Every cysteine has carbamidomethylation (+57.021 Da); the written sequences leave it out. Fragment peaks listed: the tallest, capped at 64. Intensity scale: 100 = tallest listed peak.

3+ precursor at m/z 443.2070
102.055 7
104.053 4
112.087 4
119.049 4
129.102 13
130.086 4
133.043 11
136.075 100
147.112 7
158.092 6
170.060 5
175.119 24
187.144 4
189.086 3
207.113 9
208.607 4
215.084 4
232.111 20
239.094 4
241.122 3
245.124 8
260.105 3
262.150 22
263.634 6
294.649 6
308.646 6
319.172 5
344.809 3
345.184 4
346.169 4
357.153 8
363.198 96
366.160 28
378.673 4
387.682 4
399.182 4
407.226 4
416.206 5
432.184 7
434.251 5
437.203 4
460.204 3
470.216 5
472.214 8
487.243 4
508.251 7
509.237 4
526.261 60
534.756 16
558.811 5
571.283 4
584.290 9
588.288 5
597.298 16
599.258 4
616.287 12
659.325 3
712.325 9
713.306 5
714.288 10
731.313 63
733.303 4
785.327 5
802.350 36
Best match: CVRAEDAYTSR
Probability: 99%
Lower-ranked matches: none
Modified residues: only the fixed ones; Calculated monoisotopic mass: 1326.5986 Da; Cleavages seen: 10 of 10; Termini: one end was not made by the enzyme; Order not fixed by the main ion series: none
Fragment ions:
136.08 imm. Y
363.20 y3
731.31 b6
526.26 y4
802.35 b7
366.16 b6²⁺
175.12 y1
262.15 y2
232.11 a2
534.76 y9²⁺
597.30 y5
616.29 b5
133.04 a1
714.29 b6-NH3
712.33 y6
584.29 y10²⁺
245.12 y2-NH3
472.21 int. RAED
357.15 b6-H2O²⁺
102.06 imm. E
508.25 y4-H2O
263.63 y4²⁺
308.65 b5²⁺
158.09 y1-NH3
470.22 b4-NH3
785.33 b7-NH3
588.29 a5
416.21 b3
713.31 b6-H2O
487.24 b4
346.17 y3-NH3
437.20 precursor-H2O³⁺
509.24 y4-NH3
399.18 b3-NH3
112.09 imm. R-NH3
208.61 b3²⁺
345.18 y3-H2O
599.26 b5-NH3
189.09 int. TS
260.11 b2

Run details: Organisms in this study: Homo sapiens and Mus musculus. Digestion was done with trypsin. Acquired on Q Exactive.